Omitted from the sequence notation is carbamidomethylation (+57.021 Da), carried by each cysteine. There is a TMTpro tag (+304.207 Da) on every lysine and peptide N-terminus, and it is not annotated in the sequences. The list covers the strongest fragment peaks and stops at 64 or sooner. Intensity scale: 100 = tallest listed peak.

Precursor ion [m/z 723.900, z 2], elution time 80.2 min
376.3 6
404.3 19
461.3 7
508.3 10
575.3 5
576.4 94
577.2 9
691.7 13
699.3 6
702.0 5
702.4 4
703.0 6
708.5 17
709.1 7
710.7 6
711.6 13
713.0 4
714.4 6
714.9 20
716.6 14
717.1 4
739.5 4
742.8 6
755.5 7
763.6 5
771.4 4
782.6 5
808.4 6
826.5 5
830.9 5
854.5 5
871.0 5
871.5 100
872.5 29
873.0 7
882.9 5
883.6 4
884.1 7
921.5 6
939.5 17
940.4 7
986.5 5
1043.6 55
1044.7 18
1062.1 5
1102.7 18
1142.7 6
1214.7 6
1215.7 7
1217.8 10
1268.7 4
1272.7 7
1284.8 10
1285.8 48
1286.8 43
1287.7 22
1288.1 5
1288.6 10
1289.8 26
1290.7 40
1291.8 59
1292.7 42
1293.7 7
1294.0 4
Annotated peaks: a1 = 376.3, b1 = 404.3, b2 = 461.3, y4 = 508.3, b3 = 576.4, b3 13C = 577.2, y6 = 708.5, a4 = 711.6, parent-H2O^2+ = 714.9, b4 = 739.5, b5-H2O = 808.4, b5 = 826.5, y7-NH3 = 854.5, y7 = 871.5, y7 13C = 872.5, b6-H2O = 921.5, b6 = 939.5, b6 13C = 940.4, y8 = 986.5, y9 = 1043.6, y9 13C = 1044.7, b7 = 1102.7, b8 = 1215.7, b9 = 1272.7
Proposed peptide: VGDYSLYIGR (0.99)
Theoretical neutral mass: 1445.7839 Da
Matched intensity: 50%
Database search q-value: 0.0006
Source protein: Pentraxin family member (APCS, F7H1V9)

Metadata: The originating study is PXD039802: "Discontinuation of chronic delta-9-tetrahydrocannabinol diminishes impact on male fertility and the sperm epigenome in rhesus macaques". Sampled organism(s): Macaca mulatta. Sample conditions: run type: fraction series; material: seminal fluid; mixed conditions: pre-THC, moderate THC, heavy THC and post-discontinuation samples plus pooled reference. Peptides were produced with trypsin as the protease. Tandem mass spectra were obtained on Orbitrap Fusion. Expect fragment mass errors of up to 0.5 m/z.